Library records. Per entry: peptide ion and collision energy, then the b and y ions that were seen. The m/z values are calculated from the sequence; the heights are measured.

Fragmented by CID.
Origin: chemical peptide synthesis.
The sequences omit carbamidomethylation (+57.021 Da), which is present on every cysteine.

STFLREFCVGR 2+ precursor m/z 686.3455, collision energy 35
232.140 ... 11 y2
319.658 ... 4 y5^2
331.209 ... 12 y3
336.155 ... 9 b3
384.179 ... 1 y6^2
441.229 ... 2 b7^2
449.239 ... 5 b4
462.229 ... 7 y7^2
491.239 ... 32 y4
518.771 ... 10 y8^2
521.245 ... 3 b8^2
570.779 ... 4 b9^2
592.306 ... 15 y9^2
599.290 ... 3 b10^2
605.341 ... 31 b5
638.308 ... 100 y5
642.830 ... 8 y10^2
734.383 ... 41 b6
767.350 ... 97 y6
881.452 ... 28 b7
923.452 ... 3 y7
1041.482 ... 28 b8
1140.551 ... 38 b9
1197.572 ... 43 b10

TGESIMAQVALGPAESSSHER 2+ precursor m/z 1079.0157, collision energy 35
441.220 ... 2 y3
488.235 ... 2 b5
528.253 ... 2 y4
585.281 ... 1 y11^2
615.284 ... 4 y5
619.276 ... 1 b6
702.317 ... 17 y6
769.882 ... 4 y15^2
818.371 ... 4 b8
831.359 ... 6 y7
891.944 ... 3 y17^2
902.396 ... 2 y8
917.440 ... 12 b9
927.439 ... 2 b19^2
935.460 ... 9 y18^2
988.477 ... 13 b10
991.960 ... 3 b20^2
999.449 ... 43 y9
1056.470 ... 100 y10
1101.561 ... 7 b11
1158.582 ... 9 b12
1169.555 ... 42 y11
1240.592 ... 44 y12
1255.635 ... 1 b13
1339.660 ... 23 y13
1455.715 ... 2 b15
1467.719 ... 14 y14
1538.756 ... 13 y15
1669.796 ... 5 y16
1853.870 ... 2 b19
1982.912 ... 3 b20

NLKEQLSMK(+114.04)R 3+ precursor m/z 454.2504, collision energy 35
175.119 ... 11 y1
178.618 ... 10 b3^2
228.134 ... 13 b2
243.140 ... 5 b4^2
274.652 ... 9 y3^2
307.169 ... 8 b5^2
318.168 ... 36 y4^2
356.229 ... 4 b3
363.711 ... 21 b6^2
374.710 ... 9 y5^2
407.227 ... 27 b7^2
417.257 ... 42 y2
438.740 ... 49 y6^2
472.747 ... 5 b8^2
485.272 ... 6 b4
503.261 ... 8 y7^2
548.297 ... 55 y3
567.308 ... 100 y8^2
593.816 ... 11 b9^2
613.330 ... 36 b5
623.850 ... 61 y9^2
635.329 ... 71 y4
726.414 ... 16 b6
748.413 ... 4 y5
813.446 ... 5 b7

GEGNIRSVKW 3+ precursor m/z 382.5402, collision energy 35
187.071 ... 15 b2
205.097 ... 1 y1
338.200 ... 2 y5^2
357.680 ... 3 b7^2
394.742 ... 2 y6^2
451.764 ... 2 y7^2
471.220 ... 2 b5
480.275 ... 100 y8^2
519.293 ... 2 y4